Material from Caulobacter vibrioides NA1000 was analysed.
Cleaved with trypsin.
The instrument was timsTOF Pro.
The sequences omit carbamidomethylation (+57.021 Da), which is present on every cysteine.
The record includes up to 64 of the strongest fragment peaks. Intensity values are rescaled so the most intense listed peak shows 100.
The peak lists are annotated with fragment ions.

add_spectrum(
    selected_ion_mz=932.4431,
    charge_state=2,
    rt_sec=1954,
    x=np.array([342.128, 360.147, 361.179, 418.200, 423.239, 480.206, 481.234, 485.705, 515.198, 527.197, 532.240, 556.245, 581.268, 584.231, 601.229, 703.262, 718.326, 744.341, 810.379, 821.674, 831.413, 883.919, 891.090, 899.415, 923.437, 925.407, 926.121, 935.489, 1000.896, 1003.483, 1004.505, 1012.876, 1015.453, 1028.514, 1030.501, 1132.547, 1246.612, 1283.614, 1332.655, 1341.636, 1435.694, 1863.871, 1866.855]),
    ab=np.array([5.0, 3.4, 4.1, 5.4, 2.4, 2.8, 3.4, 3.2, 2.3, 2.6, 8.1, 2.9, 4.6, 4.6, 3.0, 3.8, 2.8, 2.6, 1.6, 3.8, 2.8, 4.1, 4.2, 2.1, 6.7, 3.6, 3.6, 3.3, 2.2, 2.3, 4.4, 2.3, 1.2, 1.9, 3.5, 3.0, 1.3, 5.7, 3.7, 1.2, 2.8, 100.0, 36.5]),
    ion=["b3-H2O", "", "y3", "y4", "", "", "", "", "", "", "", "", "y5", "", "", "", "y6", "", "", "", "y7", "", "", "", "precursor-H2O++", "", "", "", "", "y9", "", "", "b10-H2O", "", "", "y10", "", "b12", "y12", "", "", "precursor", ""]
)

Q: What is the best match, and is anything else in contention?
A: EETATSLEATLHYGGER
ID confidence: 0.99

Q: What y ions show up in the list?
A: y3, y4, y5, y6, y7, y9, y10 and y12.

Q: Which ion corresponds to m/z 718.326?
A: The ion observed at m/z 718.326 is y6. It represents the last 6 residues (HYGGER), charge 1+.